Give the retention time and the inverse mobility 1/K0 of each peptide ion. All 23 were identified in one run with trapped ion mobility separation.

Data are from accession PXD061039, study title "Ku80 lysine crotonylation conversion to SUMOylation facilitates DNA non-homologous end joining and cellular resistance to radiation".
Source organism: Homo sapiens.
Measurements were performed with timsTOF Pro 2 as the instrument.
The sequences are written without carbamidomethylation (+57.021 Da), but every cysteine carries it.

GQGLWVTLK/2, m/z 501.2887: 40.5 min, 1/K0 0.849
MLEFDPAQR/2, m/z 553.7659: 30.5 min, 1/K0 0.878
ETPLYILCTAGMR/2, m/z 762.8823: 60.7 min, 1/K0 1.021
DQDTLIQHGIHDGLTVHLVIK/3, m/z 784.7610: 51.9 min, 1/K0 1.039
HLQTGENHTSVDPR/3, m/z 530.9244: 5.0 min, 1/K0 0.857
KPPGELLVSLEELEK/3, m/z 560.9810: 59.1 min, 1/K0 0.806
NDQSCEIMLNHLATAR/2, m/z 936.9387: 32.5 min, 1/K0 1.153
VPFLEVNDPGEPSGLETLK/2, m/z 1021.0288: 63.8 min, 1/K0 1.198
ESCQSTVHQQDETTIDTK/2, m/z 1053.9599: 6.7 min, 1/K0 1.165
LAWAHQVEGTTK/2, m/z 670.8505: 12.9 min, 1/K0 0.987
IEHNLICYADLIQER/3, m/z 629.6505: 51.7 min, 1/K0 0.866
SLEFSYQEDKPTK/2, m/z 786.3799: 18.3 min, 1/K0 1.087
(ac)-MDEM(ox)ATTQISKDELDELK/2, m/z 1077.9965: 52.1 min, 1/K0 1.245
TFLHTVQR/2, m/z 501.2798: 8.1 min, 1/K0 0.859
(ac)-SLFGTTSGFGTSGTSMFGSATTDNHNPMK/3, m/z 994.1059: 72.3 min, 1/K0 1.150
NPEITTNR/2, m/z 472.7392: 5.1 min, 1/K0 0.800
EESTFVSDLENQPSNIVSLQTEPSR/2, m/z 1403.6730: 64.4 min, 1/K0 1.348
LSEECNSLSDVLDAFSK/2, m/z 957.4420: 71.8 min, 1/K0 1.160
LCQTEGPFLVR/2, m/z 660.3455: 32.8 min, 1/K0 0.977
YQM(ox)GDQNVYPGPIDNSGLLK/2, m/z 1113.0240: 46.9 min, 1/K0 1.228
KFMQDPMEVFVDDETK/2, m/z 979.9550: 56.2 min, 1/K0 1.165
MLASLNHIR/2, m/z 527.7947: 15.6 min, 1/K0 0.897
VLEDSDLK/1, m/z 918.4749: 10.6 min, 1/K0 1.110